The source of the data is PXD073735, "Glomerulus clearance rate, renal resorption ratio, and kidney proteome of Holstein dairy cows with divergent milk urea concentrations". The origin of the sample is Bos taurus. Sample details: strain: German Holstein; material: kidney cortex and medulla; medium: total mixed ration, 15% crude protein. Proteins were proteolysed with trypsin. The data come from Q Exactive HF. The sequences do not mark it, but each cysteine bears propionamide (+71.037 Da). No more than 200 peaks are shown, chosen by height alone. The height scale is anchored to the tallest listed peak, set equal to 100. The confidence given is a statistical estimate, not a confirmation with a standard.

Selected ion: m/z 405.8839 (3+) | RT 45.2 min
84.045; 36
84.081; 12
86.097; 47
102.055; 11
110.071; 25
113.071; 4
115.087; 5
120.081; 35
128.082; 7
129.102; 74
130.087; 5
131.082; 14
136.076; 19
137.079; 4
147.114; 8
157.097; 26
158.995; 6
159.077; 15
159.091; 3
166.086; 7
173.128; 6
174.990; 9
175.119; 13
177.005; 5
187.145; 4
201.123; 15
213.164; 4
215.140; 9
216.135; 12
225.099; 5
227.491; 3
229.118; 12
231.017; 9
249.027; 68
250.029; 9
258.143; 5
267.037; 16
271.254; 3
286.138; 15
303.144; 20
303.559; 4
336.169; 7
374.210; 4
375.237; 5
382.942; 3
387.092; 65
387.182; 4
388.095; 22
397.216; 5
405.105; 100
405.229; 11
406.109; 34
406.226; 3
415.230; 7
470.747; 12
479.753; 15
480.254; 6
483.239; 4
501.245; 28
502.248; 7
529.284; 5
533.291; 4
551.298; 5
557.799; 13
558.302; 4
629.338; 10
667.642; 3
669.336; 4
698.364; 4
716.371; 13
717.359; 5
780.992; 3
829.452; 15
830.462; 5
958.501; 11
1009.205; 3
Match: TGVELSKPTHF, 0.99
Modifications: none | Calculated mass: 1214.6295 Da | Mass error: +0.3 ppm | Explained intensity: 38% | Bond coverage: 9 of 10 | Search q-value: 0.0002 | Observed mass: 1214.630 Da | Order taken from the database: P8-T9
What each peak is: 166.086 y1, 303.144 y2, 501.245 y4, 629.338 y5, 716.371 y6, 829.452 y7, 415.230 y7 2+, 958.501 y8, 479.753 y8 2+, 529.284 y9 2+, 557.799 y10 2+, 159.077 b2, 258.143 b3, 387.182 b4, 483.239 y4-H2O, 470.747 y8-H2O 2+, 698.364 b7-NH3, 131.082 a2, 286.138 GVE internal, 84.045 immonium E-H2O, 84.081 immonium K-NH3, 86.097 immonium L/I, 102.055 immonium E, 110.071 immonium H, 120.081 immonium F, 480.254 y8 2+ M+1, 502.248 y4 M+1, 558.302 y10 2+ M+1, 830.462 y7 M+1